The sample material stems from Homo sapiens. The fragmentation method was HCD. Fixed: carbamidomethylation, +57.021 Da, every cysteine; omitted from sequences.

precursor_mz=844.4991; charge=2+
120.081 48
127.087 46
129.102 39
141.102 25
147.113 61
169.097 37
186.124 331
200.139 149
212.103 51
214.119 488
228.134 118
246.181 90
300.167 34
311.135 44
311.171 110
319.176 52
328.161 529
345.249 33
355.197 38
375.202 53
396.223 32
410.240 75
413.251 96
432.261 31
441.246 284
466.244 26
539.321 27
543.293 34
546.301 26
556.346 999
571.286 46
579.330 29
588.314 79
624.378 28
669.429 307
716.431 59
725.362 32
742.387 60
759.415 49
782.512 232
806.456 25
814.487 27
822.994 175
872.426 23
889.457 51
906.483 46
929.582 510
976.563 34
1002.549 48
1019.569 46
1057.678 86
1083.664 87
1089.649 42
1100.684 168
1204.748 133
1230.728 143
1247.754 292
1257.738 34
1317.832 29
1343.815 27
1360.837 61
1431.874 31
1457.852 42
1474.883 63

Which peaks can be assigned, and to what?
y1 +K at 147.113, y2 +V at 246.181, y3 +V at 345.249, y5 +PN at 556.346, y6 +I at 669.429, y7 +I at 782.512, y8 +F at 929.582, y9 +K[+43.0058] at 1100.684, y10 +F at 1247.754, y10^2 at 624.378, y11 +I at 1360.837, y12 +N at 1474.883, b2 +NV at 214.119, b3 +N at 328.161, b4 +I at 441.246, b5 +F at 588.314, b6 +K[+43.0058] at 759.415, b7 +F at 906.483, b8 +I at 1019.569, y1-18 at 129.102, y5-17 at 539.321, y9-17 at 1083.664, y10-17 at 1230.728, y11-17 at 1343.815, y12-17 at 1457.852, b3-17 at 311.135, b5-17 at 571.286, b6-17 at 742.387, b7-17 at 889.457, b8-17 at 1002.549, a2 at 186.124, a3 at 300.167, a4 at 413.251, int(NI-28) at 200.139, int(PN) at 212.103, int(NI) at 228.134, int(PNV) at 311.171, int(FK[+43.0058]) at 319.176, int(NIF) at 375.202, int(PNVV) at 410.240, int(IFK[+43.0058]) at 432.261, int(FK[+43.0058]F) at 466.244, int(NIFK[+43.0058]) at 546.301, int(IFK[+43.0058]F) at 579.330, immonium F at 120.081

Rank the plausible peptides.
NVNIFK[+43.0058]FIIPNVVK
Confidence: very high, 99%

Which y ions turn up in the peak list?
y1, y2, y3, y5, y6, y7, y8, y9, y10, y11 and y12.

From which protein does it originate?
L-lactate dehydrogenase A chain (LDHA, P00338), residues 113 to 126.

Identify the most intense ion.
Assignment for m/z 556.346: y5, i.e. the last 5 residues (PNVVK), charge 1+.